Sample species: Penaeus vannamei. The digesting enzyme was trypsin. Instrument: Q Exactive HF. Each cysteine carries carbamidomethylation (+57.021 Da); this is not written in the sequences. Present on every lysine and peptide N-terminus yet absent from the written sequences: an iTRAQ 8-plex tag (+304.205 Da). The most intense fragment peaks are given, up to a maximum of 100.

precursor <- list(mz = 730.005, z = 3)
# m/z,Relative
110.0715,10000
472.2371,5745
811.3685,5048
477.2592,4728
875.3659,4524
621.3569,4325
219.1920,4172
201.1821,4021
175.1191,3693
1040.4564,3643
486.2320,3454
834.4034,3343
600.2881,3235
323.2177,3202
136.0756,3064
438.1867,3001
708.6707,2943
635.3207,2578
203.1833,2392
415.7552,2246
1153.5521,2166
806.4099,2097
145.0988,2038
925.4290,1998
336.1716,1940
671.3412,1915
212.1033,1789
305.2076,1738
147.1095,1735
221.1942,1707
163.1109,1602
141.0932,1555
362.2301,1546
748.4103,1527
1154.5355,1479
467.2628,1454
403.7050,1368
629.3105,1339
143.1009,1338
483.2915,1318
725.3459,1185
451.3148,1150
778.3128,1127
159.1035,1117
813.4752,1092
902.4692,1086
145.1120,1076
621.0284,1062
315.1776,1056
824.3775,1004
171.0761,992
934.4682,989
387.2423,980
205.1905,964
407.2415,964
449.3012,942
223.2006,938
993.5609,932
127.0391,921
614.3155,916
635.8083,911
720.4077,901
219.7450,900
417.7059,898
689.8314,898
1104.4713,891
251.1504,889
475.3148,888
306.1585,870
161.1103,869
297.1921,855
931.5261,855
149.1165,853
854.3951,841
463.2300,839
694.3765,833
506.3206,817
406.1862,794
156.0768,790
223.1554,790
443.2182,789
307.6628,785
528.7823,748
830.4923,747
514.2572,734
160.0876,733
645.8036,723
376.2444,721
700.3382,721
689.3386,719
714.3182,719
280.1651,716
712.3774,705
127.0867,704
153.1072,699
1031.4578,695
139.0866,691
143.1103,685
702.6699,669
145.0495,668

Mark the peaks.
- 175.1191: y1
- 306.1585: y2
- 443.2182: y3
- 514.2572: y4
- 1104.4713: y9
- 362.2301: b1
- 477.2592: b2
- 614.3155: b3
- 307.6628: b3(2+)
- 671.3412: b4
- 336.1716: b4(2+)
- 834.4034: b5
- 417.7059: b5(2+)
- 486.2320: b6(2+)
- 600.2881: b8(2+)
- 635.8083: b9(2+)
- 700.3382: b10(2+)
- 725.3459: y6-CH4SO
- 854.3951: y7-CH4SO
- 925.4290: y8-CH4SO
- 1040.4564: y9-CH4SO
- 806.4099: a5
- 708.6707: p-CH4SO(3+)
- 110.0715: Imm-H
- 136.0756: Imm-Y

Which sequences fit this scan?
GDHGYHLDAEM(+15.99)QAHMR
Confidence: firm, 99%